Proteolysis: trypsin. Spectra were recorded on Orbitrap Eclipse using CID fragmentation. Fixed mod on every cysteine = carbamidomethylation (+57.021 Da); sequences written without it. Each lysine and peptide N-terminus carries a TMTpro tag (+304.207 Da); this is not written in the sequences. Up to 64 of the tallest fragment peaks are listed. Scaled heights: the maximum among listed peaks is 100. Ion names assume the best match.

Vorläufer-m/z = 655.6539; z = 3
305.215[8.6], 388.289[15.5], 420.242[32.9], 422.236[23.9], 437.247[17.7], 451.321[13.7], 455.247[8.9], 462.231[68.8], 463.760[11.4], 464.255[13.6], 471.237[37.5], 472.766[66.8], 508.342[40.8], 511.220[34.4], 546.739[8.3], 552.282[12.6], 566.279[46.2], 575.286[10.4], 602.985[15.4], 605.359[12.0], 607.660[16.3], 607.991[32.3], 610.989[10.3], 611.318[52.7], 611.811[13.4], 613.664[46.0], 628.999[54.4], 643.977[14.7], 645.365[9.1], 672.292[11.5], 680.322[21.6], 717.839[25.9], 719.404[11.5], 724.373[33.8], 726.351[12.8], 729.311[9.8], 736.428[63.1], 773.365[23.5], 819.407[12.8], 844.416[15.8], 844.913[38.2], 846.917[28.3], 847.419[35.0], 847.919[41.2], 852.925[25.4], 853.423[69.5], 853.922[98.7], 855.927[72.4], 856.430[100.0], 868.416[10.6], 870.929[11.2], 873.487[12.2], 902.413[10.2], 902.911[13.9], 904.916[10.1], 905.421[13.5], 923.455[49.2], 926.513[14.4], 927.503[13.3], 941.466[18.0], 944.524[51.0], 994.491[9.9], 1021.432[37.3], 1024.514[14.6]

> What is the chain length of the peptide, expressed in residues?
The peptide is 11 residues long.

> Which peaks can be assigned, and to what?
451.32 = y1; 508.34 = y2; 736.43 = y4; 873.49 = y5; 437.25 = y5 2+; 944.52 = y6; 472.77 = y6 2+; 611.81 = y8 2+; 773.37 = y10 2+; 420.24 = b1; 1021.43 = b5; 511.22 = b5 2+; 546.74 = b6 2+; 672.29 = b8 2+; 729.31 = b9 2+; 605.36 = y3-NH3; 719.40 = y4-NH3; 927.50 = y6-NH3; 464.26 = y6-NH3 2+; 724.37 = y10-H3PO4 2+; 645.37 = b3-H3PO4; 923.46 = b5-H3PO4; 462.23 = b5-H3PO4 2+; 994.49 = b6-H3PO4; 566.28 = b7-H3PO4 2+; 680.32 = b9-H3PO4 2+; 305.22 = cleaved tag

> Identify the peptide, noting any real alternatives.
DRS[Phospho]YDAHNNGK (confident, 99%)

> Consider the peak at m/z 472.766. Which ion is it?
Peak at m/z 472.766, assigned y6 2+: the last 6 residues (AHNNGK), charge 2+.

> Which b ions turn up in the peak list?
b1, b5, b6, b8 and b9.